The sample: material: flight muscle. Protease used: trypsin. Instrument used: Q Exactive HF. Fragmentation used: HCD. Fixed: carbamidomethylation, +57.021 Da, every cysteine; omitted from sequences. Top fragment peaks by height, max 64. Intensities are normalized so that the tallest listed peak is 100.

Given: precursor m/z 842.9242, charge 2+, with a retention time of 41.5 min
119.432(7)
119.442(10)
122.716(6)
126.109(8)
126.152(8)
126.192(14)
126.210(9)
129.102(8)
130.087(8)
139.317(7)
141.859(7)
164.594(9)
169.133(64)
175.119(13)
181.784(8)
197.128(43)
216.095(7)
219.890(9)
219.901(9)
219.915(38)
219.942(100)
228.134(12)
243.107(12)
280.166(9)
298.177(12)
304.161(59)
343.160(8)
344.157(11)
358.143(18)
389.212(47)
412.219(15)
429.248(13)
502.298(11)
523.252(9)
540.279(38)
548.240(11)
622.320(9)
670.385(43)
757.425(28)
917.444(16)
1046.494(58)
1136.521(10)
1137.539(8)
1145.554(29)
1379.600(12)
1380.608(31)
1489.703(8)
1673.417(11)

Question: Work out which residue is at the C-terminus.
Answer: K, that is, lysine.

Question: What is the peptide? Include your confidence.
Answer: PVTNQVECSPALNQK
Probability: 99%

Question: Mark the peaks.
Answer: y3 = 389.212, y4 = 502.298, y6 = 670.385, y7 = 757.425, y8 = 917.444, y9 = 1046.494, y10 = 1145.554, b2 = 197.128, b3 = 298.177, b4 = 412.219, b5 = 540.279, y1-H2O = 129.102, y1-NH3 = 130.087, b3-H2O = 280.166, b5-NH3 = 523.252, b6-NH3 = 622.320, a2 = 169.133, QV internal = 228.134, NQ internal = 243.107, TNQ internal = 344.157

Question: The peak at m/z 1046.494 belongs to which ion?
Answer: That peak, m/z 1046.494, is y9: the last 9 residues (ECSPALNQK), charge 1+.

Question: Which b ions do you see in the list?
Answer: b2, b3, b4 and b5.

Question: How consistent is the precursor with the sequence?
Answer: Computed m/z 842.9198, giving +5.2 ppm error.

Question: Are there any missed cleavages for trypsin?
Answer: Missed sites: 0.